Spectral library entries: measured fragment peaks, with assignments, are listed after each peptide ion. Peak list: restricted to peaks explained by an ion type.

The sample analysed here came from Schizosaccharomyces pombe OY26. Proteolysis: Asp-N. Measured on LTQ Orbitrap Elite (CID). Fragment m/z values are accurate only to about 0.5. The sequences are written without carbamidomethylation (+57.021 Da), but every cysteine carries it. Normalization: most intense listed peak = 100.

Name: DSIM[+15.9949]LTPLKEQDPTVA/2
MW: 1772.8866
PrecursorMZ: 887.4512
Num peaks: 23
387.18 11 y4
463.26 5 b4
558.35 4 b5-H2O
576.24 8 b5
613.20 6 y6-NH3
659.36 14 b6-H2O
677.37 16 b6
678.23 4 b6 isotope
784.57 28 b14-H2O 2+
786.54 6 y14 2+
793.47 21 b14 2+
834.12 100 b15-H2O 2+
843.19 78 b15 2+
1015.60 6 b9
1079.59 5 y10-H2O
1097.57 61 y10
1098.56 21 y10 isotope
1198.65 10 y11
1199.61 5 y11 isotope
1272.68 20 b11
1273.84 7 b11 isotope
1387.67 36 b12
1388.83 21 b12 isotope
Assignment confidence: very high, 99%

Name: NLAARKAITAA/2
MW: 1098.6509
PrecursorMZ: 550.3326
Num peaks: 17
200.08 93 a2
211.03 17 b2-NH3
228.06 76 b2
262.14 15 y3
282.18 12 b3-NH3
299.18 41 b3
493.55 28 y10 2+
526.29 14 b5
654.40 35 b6
725.52 58 b7
730.45 17 y7
801.48 40 y8
802.55 18 y8 isotope
838.49 100 b8
839.49 33 b8 isotope
872.52 75 y9
873.55 35 y9 isotope
Assignment confidence: very high, 99%